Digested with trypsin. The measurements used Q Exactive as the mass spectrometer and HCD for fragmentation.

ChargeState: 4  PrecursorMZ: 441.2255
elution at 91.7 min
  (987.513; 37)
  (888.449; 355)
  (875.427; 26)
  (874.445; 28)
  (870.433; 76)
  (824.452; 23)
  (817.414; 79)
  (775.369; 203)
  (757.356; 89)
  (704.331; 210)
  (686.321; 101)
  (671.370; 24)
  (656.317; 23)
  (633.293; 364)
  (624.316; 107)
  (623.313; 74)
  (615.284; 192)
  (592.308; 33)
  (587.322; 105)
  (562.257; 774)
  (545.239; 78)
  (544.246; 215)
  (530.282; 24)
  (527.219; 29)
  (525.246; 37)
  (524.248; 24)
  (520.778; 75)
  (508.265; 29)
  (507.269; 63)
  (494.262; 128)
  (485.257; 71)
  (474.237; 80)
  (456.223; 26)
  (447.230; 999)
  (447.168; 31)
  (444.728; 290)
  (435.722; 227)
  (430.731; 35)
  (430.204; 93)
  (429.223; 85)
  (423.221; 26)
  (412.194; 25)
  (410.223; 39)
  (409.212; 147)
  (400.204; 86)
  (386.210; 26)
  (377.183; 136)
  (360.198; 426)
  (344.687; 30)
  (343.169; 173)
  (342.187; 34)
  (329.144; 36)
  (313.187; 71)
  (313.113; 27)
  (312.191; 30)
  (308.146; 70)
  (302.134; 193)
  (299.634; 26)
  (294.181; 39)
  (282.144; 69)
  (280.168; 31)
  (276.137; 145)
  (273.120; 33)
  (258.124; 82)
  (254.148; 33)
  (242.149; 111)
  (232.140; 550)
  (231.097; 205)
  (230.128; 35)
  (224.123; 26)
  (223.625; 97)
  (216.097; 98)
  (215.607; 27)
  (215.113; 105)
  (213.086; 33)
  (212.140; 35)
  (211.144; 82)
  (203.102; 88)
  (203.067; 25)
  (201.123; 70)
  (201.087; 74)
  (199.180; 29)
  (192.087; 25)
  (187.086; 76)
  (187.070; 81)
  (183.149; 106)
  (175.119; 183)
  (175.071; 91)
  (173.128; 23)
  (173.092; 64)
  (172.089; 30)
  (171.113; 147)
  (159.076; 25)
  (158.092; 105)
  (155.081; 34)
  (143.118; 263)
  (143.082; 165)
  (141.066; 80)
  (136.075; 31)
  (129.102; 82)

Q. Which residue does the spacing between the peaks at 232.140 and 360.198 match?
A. Peak-to-peak difference 128.058; matches glutamine (Q), residue mass 128.059.

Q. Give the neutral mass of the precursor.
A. Mass (neutral) 1760.873 Da, computed as (m/z − 1.00728) × 4.

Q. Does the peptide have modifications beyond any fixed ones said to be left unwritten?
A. The answer is yes: oxidation on M1.

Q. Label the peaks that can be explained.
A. {"int(AA)": 143.082, "int(AV-CO)": 143.118, "y1-NH3": 158.092, "int(AD-CO)": 159.076, "int(AV)": 171.113, "y3-NH3²⁺": 172.089, "int(EA-CO)": 173.092, "int(DS-CO)": 175.071, "y1": 175.119, "int(PL-CO)": 183.149, "int(AD)": 187.070, "int(EA)": 201.087, "int(DS)": 203.067, "int(TE-CO)": 203.102, "int(PL)": 211.144, "b2-CH4SO": 212.140, "int(TE-H2O)": 213.086, "y2-NH3": 215.113, "y4-NH3²⁺": 215.607, "int(SQ)": 216.097, "int(TE)": 231.097, "y2": 232.140, "int(AVA)": 242.149, "b2-H2O": 258.124, "y5-NH3²⁺": 273.120, "b2": 276.137, "int(TPL-H2O)": 294.181, "int(TEA)": 302.134, "y6-H2O²⁺": 308.146, "int(TPL)": 312.191, "b3-CH4SO": 313.187, "int(AAAD)": 329.144, "y3-H2O": 342.187, "y3-NH3": 343.169, "b6²⁺": 344.687, "y3": 360.198, "b3": 377.183, "b7-H2O²⁺": 400.204, "b7²⁺": 409.212, "y4-H2O": 429.223, "y4-NH3": 430.204, "b8-H2O²⁺": 435.722, "b8²⁺": 444.728, "y4": 447.230, "b4-H2O": 456.223, "b4": 474.237, "b9-H2O²⁺": 485.257, "b9²⁺": 494.262, "b10-H2O²⁺": 520.778, "y5-H2O": 544.246, "y5": 562.257, "b5": 587.322, "b12-NH3²⁺": 592.308, "y6-H2O": 615.284, "y6": 633.293, "y7-H2O": 686.321, "y7": 704.331, "y8-H2O": 757.356, "y8": 775.369, "b7": 817.414, "b8-CH4SO": 824.452, "b8-H2O": 870.433, "y9": 874.445, "b8": 888.449, "b9": 987.513}

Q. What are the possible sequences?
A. {"M[+15.9949]KTPLTEAVAAADSQGR": "confident, 99%"}

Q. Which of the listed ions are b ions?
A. b2, b3, b4, b5, b6, b7, b8 and b9.

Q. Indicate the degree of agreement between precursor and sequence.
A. Calc. m/z 441.2255, error +0.1 ppm.

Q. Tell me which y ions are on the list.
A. y1, y2, y3, y4, y5, y6, y7, y8 and y9.